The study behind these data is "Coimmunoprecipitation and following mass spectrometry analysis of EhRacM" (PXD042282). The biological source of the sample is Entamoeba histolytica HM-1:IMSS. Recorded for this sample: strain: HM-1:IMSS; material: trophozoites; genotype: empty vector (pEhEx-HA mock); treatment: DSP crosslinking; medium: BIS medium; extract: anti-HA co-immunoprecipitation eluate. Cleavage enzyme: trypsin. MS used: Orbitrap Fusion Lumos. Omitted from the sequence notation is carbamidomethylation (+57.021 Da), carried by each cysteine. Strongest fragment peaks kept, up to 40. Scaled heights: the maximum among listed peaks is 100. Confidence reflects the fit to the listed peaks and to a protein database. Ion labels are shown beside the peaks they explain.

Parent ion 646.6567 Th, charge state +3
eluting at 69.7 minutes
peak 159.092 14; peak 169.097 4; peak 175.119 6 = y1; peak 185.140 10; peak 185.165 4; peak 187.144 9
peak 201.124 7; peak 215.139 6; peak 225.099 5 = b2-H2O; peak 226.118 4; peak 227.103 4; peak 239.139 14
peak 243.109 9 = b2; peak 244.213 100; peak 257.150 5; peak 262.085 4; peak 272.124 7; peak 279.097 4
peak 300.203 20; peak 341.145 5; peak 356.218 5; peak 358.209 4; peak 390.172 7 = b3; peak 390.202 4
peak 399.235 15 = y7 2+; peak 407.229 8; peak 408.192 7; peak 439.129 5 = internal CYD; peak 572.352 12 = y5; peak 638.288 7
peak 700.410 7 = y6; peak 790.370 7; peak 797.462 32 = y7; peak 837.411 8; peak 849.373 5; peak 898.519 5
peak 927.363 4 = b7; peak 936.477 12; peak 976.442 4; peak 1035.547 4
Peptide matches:
1. NQFVCYDITPQGLQVR	99%
Formula: C85H132N24O26S
Monoisotopic mass: 1936.9465 Da
Share of listed intensity explained: 25%
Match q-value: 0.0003